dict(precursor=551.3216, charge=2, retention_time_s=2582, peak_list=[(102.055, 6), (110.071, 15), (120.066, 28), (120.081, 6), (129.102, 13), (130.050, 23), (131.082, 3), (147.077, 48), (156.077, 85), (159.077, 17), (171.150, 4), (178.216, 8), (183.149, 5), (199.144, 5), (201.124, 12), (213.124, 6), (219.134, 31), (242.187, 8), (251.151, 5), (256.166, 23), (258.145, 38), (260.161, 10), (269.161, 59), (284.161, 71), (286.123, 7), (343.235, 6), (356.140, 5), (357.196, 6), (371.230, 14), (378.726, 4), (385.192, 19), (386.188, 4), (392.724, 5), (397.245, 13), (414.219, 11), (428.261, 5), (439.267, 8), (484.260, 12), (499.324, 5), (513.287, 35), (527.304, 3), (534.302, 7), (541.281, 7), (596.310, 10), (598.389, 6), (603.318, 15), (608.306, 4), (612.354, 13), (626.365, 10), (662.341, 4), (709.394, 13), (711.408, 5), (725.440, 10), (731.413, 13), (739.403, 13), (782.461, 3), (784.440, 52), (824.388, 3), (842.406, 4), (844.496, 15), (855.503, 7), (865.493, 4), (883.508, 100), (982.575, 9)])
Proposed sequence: TGVIKPGMVVT (firm)
Modifications: none | Elemental formula: C49H88N12O14S | Backbone bonds with an ion: 7 of 10 | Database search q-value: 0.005 | Precursor neutral mass: 1100.629 Da | Order not shown by the fragments: T1-G2, P6-M8
Labelled peaks: 102.055: y1-18, 120.066: y1, 131.082: a2, 159.077: b2, 201.124: y2-18, 219.134: y2, 258.145: b3, 286.123: int. PGM, 343.235: a4, 371.230: b4, 385.192: int. PGMV, 392.724: b8^2, 414.219: int. KPGM, 484.260: int. PGMVV, 499.324: b5, 603.318: y6, 731.413: y7, 784.440: b8, 844.496: y8, 865.493: b9-18, 883.508: b9, 982.575: b10

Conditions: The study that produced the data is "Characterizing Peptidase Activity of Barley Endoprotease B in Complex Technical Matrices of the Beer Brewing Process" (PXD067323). The study's record names Hordeum vulgare subsp. vulgare and Komagataella phaffii. No protease was used to prepare these peptides. The measurements used Orbitrap Fusion Lumos as the mass spectrometer and HCD for fragmentation.